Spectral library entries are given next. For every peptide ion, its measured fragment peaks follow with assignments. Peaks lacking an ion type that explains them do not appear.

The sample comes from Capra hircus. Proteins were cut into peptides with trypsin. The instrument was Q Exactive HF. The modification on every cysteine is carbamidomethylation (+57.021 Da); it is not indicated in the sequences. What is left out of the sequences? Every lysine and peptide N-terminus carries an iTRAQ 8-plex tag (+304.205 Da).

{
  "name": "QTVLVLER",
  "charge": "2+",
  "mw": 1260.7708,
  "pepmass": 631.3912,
  "data": [[102.055,9,"E immonium"],[112.087,11,"R-NH3 immonium"],[158.093,12,"y1-NH3"],[175.119,100,"y1"],[213.159,12,"internal VL"],[243.134,9,"internal LE"],[287.134,12,"y2-NH3"],[305.209,9,"intact tag"],[314.208,9,"internal TVL"],[400.219,15,"y3-NH3"],[405.277,10,"a1"],[417.244,13,"y3"],[433.267,26,"b1"],[516.312,23,"y4"],[534.314,12,"b2"],[629.399,28,"y5"],[633.385,24,"b3"],[728.467,20,"y6"],[746.467,32,"b4"],[829.514,35,"y7"],[845.537,14,"b5"]]
}
Conf.: 99%